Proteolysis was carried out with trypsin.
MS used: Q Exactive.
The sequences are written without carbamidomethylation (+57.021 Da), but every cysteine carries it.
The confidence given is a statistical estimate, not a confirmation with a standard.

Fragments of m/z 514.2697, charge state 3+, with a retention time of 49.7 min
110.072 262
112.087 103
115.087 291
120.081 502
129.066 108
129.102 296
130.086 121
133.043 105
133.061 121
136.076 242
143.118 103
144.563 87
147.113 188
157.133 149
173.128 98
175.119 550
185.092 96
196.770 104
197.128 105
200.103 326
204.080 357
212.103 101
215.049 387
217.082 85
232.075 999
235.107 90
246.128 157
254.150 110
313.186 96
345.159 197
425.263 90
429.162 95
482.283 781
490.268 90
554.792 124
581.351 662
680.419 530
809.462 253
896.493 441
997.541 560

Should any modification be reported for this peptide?
No.

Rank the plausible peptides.
ACIAQTSEVVGHLR
Probability: 99%
Lower-ranked matches: none close

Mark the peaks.
ion	m/z
H immonium	110.072
R-NH3 immonium	112.087
C(cam) immonium	133.043
y1+	175.119
int. AQ	200.103
a2+	204.080
int. SE	217.082
b2+	232.075
int. IAQ	313.186
b3+	345.159
y3+	425.263
y4+	482.283
y9-H2O++	490.268
y10-NH3++	554.792
y5+	581.351
y6+	680.419
y7+	809.462
y8+	896.493
y9+	997.541